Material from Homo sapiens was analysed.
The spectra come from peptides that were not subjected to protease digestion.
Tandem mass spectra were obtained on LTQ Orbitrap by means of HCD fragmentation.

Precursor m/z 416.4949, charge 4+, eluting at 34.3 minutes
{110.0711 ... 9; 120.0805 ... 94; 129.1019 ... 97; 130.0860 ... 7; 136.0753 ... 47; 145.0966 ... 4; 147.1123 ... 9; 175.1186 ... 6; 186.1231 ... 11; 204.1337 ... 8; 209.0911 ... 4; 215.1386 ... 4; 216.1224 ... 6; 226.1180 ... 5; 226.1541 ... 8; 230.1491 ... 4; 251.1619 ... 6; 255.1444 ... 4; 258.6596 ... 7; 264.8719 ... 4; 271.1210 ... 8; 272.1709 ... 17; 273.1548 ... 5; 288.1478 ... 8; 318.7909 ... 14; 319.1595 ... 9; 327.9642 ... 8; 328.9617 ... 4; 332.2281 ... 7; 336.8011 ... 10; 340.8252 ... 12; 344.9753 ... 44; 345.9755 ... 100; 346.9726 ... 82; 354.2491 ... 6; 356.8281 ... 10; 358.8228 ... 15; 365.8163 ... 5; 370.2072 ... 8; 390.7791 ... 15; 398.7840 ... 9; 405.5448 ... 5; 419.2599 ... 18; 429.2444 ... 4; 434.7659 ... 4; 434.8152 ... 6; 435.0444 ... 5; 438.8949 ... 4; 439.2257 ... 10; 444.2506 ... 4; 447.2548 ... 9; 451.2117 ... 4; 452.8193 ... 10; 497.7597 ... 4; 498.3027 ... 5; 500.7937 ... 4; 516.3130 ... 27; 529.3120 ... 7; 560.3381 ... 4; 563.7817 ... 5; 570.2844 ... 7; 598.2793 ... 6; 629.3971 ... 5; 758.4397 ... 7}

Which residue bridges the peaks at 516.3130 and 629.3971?
Gap 113.0841: leucine or isoleucine (L/I), residue mass 113.0841.

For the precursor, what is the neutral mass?
1661.950 Da, obtained as 4 × (m/z − 1.00728).

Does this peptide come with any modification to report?
None.

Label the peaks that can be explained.
120.08	F immonium
129.10	y1-H2O
130.09	y1-NH3
147.11	y1
255.14	int(SGK-H2O)
258.66	y5 2+
273.15	int(SGK)
332.23	y3
370.21	int(PSGK)
419.26	y4
434.77	y8-H2O 2+
498.30	y5-H2O
516.31	y5
529.31	b5
629.40	y6
758.44	y7

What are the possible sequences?
  FPKGVFTKELPSGKK, confident, 99%